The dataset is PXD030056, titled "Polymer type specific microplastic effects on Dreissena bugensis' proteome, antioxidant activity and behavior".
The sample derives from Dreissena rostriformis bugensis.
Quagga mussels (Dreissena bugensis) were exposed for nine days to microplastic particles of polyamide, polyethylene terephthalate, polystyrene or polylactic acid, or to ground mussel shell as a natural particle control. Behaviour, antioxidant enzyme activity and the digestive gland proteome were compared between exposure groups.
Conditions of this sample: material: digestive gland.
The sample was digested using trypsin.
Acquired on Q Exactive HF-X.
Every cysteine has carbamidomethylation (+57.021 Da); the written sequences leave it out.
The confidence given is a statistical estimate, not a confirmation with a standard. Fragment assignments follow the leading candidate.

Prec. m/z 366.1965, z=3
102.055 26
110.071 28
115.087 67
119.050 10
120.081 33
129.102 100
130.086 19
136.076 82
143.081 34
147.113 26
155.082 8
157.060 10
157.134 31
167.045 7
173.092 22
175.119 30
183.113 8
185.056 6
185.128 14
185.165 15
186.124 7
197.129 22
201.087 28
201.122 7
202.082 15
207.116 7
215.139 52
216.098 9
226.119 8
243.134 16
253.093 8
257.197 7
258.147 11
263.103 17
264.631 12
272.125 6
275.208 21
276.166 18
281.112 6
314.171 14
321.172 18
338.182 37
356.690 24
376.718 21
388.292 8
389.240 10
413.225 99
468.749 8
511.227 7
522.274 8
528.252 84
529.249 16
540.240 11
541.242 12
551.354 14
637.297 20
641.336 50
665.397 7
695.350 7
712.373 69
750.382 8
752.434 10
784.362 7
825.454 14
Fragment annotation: 175.119 is y1+ +R, 276.166 is y2+ +T, 413.225 is y3+ +H, 207.116 is y3++, 528.252 is y4+ +D, 264.631 is y4++, 641.336 is y5+ +I, 321.172 is y5++, 712.373 is y6+ +A, 356.690 is y6++, 825.454 is y7+ +L, 143.081 is b2+ +AA, 272.125 is b3+ +E, 511.227 is y4-NH3+, 695.350 is y6-NH3+, 468.749 is y8-H2O++, 115.087 is a2+, 157.134 is internal-LA-CO, 173.092 is internal-AE-CO, 185.128 is internal-LA, 201.087 is internal-AE, 215.139 is internal-EL-CO, 243.134 is internal-EL, 253.093 is internal-DH, 314.171 is internal-AEL, 102.055 is immonium E, 110.071 is immonium H
Match: AAELAIDHTR
Conf.: confident, 99%
PTMs: none
Molecular formula: C46H77N15O16
Monoisotopic mass: 1095.5673 Da
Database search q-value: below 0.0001
Protein match: VWFA domain-containing protein (DPMN_078501, A0A9D3YQP6)
Residues: 290-299
Neutral mass: 1095.568 Da